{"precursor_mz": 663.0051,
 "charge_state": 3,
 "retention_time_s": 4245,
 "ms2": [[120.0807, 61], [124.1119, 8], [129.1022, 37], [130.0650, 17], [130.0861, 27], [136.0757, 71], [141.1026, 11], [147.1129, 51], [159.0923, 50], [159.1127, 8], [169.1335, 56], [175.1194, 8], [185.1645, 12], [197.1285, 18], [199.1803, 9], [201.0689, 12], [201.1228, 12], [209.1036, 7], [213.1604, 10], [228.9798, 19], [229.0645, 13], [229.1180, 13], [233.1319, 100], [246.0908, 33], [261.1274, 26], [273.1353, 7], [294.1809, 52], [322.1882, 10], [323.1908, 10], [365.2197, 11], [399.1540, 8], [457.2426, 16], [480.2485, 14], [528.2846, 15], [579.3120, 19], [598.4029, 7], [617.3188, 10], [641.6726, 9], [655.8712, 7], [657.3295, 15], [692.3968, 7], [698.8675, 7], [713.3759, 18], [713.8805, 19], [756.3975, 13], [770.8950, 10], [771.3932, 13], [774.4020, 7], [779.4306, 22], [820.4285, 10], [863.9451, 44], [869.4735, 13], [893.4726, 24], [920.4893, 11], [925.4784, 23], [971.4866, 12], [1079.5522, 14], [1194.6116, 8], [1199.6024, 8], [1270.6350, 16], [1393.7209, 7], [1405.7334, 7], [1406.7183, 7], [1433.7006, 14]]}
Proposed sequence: M[Oxidation]LSVDDRWVIVEAYFK
Confidence: 99%
Precursor error: +0.7 ppm; Precursor neutral mass: 1985.993 Da; Order not shown by the fragments: R7-V9
Marked peaks:
- imm(F), 120.0807
- y(1)-H2O, 129.1022
- y(1)-NH3, 130.0861
- imm(Y), 136.0757
- y(1), 147.1129
- imm(W), 159.0923
- int. VI-CO, 185.1645
- b(2)-CH4SO, 197.1285
- int. LS, 201.1228
- int. VI, 213.1604
- int. VE, 229.1180
- a(2), 233.1319
- b(2), 261.1274
- y(2), 294.1809
- y(3), 457.2426
- y(4), 528.2846
- parent-CH4SO 3+, 641.6726
- y(10) 2+, 655.8712
- y(5), 657.3295
- y(11) 2+, 713.3759
- y(11) 2+ isotope, 713.8805
- y(6), 756.3975
- y(12) 2+, 770.8950
- y(12) 2+ isotope, 771.3932
- y(13) 2+, 820.4285
- y(14) 2+, 863.9451
- y(7), 869.4735
- y(15) 2+, 920.4893

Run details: The sample: organism: Metallosphaera javensis; material: whole cells; treatment: none (host monoculture). Enzymatic digestion was performed using trypsin. Fragmentation by HCD; spectra measured on Orbitrap Exploris 480.